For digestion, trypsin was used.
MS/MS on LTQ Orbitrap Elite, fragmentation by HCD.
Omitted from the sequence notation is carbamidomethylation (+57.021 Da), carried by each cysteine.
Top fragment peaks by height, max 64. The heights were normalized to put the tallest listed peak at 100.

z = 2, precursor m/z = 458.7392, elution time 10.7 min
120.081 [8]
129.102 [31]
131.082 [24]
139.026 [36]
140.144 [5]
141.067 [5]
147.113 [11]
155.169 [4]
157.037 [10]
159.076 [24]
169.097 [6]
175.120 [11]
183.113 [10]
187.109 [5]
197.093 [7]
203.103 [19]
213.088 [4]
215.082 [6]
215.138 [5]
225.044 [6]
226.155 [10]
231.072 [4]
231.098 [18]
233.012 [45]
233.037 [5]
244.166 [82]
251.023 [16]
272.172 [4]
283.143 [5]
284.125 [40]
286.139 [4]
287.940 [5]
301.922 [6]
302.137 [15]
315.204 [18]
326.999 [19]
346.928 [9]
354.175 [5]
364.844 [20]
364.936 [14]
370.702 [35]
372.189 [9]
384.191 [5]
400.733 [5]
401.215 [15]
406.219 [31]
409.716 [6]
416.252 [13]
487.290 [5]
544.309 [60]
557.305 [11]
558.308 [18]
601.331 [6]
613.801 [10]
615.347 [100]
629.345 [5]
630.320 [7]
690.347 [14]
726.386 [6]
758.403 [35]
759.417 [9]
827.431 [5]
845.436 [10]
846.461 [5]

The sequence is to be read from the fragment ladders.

The precursor, m/z 458.7392 with charge state 2+, has neutral mass 915.464 Da.

y series, read from the C-terminus, starting from water plus a proton (19.018):
y1 147.113: +128.095 = K
y2 244.166: +97.053 = P
y3 315.204: +71.038 = A
y4 416.252: +101.048 = T
y5 487.290: +71.038 = A
y6 544.309: +57.019 = G
y7 615.347: +71.038 = A
y8 758.403: +143.056 = E(+14.02)
y9 845.436: +87.033 = S
Delta (MH+ - last y): 71.04 = A

b ions, from the N-terminus, starting at a proton (1.007):
b2 159.076: +158.069 = a mass that would fit A + S, or G + T
b3 302.137: +143.061 = E(+14.02)

Peptide: ASE[Methyl]AGATAPK | calculated mass: 915.466 Da.

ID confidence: 90%
Identified fragments:
  129.102 y(1)-H2O
  131.082 a(2)
  141.067 b(2)-H2O
  147.113 y(1)
  159.076 b(2)
  169.097 int. AP
  203.103 int. SE[Methyl]-CO
  213.088 int. SE[Methyl]-H2O
  226.155 y(2)-H2O
  231.098 int. SE[Methyl]
  244.166 y(2)
  284.125 b(3)-H2O
  302.137 b(3)
  315.204 y(3)
  370.702 y(8)-H2O 2+
  416.252 y(4)
  487.290 y(5)
  544.309 y(6)
  615.347 y(7)
  758.403 y(8)
  827.431 y(9)-H2O
  845.436 y(9)